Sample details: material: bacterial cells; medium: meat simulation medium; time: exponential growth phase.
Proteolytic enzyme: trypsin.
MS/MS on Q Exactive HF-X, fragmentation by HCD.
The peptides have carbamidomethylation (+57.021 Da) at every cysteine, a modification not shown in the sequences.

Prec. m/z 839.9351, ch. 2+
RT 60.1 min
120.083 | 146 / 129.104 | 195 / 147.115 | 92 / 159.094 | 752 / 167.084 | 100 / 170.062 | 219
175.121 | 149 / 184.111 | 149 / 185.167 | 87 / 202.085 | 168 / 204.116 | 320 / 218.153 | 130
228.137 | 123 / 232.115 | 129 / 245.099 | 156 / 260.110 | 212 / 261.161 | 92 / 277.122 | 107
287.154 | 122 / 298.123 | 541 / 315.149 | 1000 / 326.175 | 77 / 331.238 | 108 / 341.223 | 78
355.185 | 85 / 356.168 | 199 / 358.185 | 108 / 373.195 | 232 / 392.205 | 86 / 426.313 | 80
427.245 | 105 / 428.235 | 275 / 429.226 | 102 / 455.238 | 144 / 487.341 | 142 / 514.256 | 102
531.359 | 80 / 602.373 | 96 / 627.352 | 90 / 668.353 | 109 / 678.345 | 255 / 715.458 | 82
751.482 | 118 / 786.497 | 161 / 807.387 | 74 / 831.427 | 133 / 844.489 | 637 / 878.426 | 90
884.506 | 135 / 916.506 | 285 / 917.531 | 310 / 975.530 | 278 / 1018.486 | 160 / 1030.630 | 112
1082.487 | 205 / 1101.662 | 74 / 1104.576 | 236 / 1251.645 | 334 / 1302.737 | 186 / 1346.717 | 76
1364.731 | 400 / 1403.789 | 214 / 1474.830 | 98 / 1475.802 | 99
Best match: WQLFEMPSETVIAK 0.85
Theoretical neutral mass: 1677.8436 Da; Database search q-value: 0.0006; Protein match: Acetate kinase (ackA, A0A2R8A1N6); Position in protein: 16-29; Precursor neutral mass: 1677.856 Da
Labelled peaks:
120.083 | 146 imm(F) / 129.104 | 195 y1-H2O / 147.115 | 92 y1 / 159.094 | 752 imm(W) / 167.084 | 100 ? / 170.062 | 219 ?
175.121 | 149 ? / 184.111 | 149 ? / 185.167 | 87 ? / 202.085 | 168 ? / 204.116 | 320 ? / 218.153 | 130 y2
228.137 | 123 ? / 232.115 | 129 ? / 245.099 | 156 ? / 260.110 | 212 ? / 261.161 | 92 internal LF / 277.122 | 107 internal FE
287.154 | 122 a2 / 298.123 | 541 b2-NH3 / 315.149 | 1000 b2 / 326.175 | 77 ? / 331.238 | 108 y3 / 341.223 | 78 ?
355.185 | 85 ? / 356.168 | 199 ? / 358.185 | 108 ? / 373.195 | 232 ? / 392.205 | 86 ? / 426.313 | 80 ?
427.245 | 105 ? / 428.235 | 275 b3 / 429.226 | 102 ? / 455.238 | 144 ? / 487.341 | 142 ? / 514.256 | 102 internal PSETV
531.359 | 80 y5 / 602.373 | 96 ? / 627.352 | 90 ? / 668.353 | 109 ? / 678.345 | 255 ? / 715.458 | 82 ?
751.482 | 118 ? / 786.497 | 161 ? / 807.387 | 74 ? / 831.427 | 133 p-NH3++ / 844.489 | 637 y8 / 878.426 | 90 ?
884.506 | 135 ? / 916.506 | 285 ? / 917.531 | 310 ? / 975.530 | 278 y9 / 1018.486 | 160 ? / 1030.630 | 112 ?
1082.487 | 205 ? / 1101.662 | 74 ? / 1104.576 | 236 y10 / 1251.645 | 334 y11 / 1302.737 | 186 ? / 1346.717 | 76 y12-H2O
1364.731 | 400 y12 / 1403.789 | 214 ? / 1474.830 | 98 ? / 1475.802 | 99 ?